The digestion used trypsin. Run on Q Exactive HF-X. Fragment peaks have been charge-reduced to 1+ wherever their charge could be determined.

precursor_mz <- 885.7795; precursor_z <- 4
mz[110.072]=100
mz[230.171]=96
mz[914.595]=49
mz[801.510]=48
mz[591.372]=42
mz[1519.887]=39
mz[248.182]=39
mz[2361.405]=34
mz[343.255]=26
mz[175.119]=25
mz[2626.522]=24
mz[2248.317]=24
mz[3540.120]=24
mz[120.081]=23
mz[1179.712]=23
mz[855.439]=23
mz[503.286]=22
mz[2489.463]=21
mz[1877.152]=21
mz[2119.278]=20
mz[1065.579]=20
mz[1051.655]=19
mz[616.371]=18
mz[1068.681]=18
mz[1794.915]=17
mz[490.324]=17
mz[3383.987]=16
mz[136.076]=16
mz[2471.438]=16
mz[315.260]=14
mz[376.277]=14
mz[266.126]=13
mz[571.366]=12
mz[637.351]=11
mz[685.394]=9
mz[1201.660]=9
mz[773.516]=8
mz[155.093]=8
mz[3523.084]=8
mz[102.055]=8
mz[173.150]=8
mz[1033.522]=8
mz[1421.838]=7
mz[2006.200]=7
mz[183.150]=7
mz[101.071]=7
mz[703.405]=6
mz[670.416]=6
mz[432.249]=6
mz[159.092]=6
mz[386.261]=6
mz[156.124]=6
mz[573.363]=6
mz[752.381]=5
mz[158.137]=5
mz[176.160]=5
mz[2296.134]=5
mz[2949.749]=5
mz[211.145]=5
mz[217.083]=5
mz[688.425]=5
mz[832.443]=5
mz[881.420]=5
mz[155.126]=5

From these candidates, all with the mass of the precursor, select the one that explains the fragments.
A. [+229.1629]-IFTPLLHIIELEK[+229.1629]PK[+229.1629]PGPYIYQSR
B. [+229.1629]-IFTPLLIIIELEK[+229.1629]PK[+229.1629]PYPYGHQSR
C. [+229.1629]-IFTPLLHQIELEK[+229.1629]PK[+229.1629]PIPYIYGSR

Option C. In terms of matched b and y ions, the counts are 11 for A, 9 for B and 21 for C.

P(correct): 0.99
Explained peaks: 175.12 -> y1 | 855.44 -> y7 | 1065.58 -> y9 | 1519.89 -> y11 | 1877.15 -> y12 | 2006.20 -> y13 | 2119.28 -> y14 | 2248.32 -> y15 | 2361.41 -> y16 | 2489.46 -> y17 | 2626.52 -> y18 | 2949.75 -> y21 | 343.26 -> b1 | 490.32 -> b2 | 591.37 -> b3 | 688.43 -> b4 | 801.51 -> b5 | 914.60 -> b6 | 1051.66 -> b7 | 1179.71 -> b8 | 1421.84 -> b10 | 703.41 -> y10-NH3^2 | 2471.44 -> y17-H2O | 573.36 -> b3-H2O | 670.42 -> b4-H2O | 315.26 -> a1 | 773.52 -> a5 | 3540.12 -> prec | 183.15 -> internal PL-CO | 211.15 -> internal PL | 266.13 -> internal HQ | 101.07 -> imm(Q) | 102.06 -> imm(E) | 110.07 -> imm(H) | 120.08 -> imm(F) | 136.08 -> imm(Y) | 230.17 -> intact tag